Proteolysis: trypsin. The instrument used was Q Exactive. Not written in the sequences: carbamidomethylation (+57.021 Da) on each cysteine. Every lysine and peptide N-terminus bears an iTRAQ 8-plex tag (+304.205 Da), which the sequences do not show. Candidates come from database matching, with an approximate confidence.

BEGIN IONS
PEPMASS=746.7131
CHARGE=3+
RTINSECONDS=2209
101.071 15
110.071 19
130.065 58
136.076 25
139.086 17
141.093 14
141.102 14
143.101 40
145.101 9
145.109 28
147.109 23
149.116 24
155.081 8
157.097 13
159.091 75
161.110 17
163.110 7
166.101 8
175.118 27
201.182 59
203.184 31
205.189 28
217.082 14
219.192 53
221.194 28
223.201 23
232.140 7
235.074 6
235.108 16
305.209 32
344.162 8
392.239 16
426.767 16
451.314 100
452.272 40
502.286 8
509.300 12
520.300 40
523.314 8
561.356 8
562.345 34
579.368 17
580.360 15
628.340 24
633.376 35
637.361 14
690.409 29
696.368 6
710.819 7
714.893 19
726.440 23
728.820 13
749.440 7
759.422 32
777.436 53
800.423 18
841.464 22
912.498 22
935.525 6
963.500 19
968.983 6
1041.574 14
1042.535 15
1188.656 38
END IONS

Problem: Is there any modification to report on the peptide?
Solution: Affirmative: oxidation on M7.

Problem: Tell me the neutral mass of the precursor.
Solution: (m/z − 1.00728) × 3 = 2237.117 Da.

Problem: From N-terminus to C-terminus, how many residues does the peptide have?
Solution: The peptide has 14 residues.

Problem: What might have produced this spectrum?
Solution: SQLGSWM[+15.9949]SEADFQK
Certainty: almost certain

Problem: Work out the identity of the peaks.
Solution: 451.314 [y1]; 159.091 [W immonium]; 777.436 [b5]; 520.300 [b2]; 633.376 [b3]; 562.345 [y2-NH3]; 305.209 [cleaved tag]; 759.422 [b5-H2O]; 690.409 [b4]; 726.440 [y3]; 841.464 [y4]; 912.498 [y5]; 963.500 [b6]; 579.368 [y2]; 392.239 [b1]; 101.071 [Q immonium]; 502.286 [b2-H2O]; 749.440 [a5]

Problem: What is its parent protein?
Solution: phosphoenolpyruvate carboxykinase (GTP) (A0A499PP01), residues 119 to 132 (other genes whose proteins hold it: 1).

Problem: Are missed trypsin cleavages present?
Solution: None were missed.

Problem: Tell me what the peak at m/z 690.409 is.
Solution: The annotation at m/z 690.409 is b4, which stands for the first 4 residues (SQLG), charge 1+.